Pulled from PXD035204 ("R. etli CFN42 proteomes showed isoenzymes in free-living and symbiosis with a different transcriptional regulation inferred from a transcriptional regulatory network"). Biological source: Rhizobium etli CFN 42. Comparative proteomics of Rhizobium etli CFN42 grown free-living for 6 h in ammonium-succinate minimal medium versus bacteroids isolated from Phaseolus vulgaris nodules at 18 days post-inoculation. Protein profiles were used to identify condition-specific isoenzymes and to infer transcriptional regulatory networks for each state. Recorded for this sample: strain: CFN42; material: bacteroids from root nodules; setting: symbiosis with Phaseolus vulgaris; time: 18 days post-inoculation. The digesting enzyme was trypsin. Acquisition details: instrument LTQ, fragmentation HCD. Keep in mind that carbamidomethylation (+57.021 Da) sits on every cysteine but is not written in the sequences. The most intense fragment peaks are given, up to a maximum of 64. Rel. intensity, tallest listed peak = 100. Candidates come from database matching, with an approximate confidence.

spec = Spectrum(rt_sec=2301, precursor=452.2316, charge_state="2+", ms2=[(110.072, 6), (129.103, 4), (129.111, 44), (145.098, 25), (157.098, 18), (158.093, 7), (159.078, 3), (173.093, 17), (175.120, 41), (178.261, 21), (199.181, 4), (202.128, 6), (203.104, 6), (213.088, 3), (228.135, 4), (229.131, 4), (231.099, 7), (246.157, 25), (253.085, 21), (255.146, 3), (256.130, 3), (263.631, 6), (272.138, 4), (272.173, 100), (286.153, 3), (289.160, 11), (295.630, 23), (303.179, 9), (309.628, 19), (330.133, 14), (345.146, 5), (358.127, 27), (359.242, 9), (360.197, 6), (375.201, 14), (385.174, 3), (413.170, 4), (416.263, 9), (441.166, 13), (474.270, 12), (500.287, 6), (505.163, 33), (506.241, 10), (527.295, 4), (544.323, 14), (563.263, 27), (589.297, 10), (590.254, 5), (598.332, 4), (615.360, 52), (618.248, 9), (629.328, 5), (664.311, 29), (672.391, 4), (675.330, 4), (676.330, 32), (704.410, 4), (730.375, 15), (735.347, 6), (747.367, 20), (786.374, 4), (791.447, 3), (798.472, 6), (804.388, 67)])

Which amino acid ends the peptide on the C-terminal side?
Arginine, R.

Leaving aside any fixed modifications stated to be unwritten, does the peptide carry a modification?
No reportable modification.

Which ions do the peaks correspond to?
mz,ion
129.103,a2
157.098,b2
158.093,y1-NH3
175.120,y1
228.135,b3
229.131,y2-NH3
246.157,y2
359.242,y3
474.270,y4
589.297,y5
676.330,y6
747.367,y7
786.374,y8-H2O
804.388,y8

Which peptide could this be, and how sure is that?
  VGASDDLAR - 0.99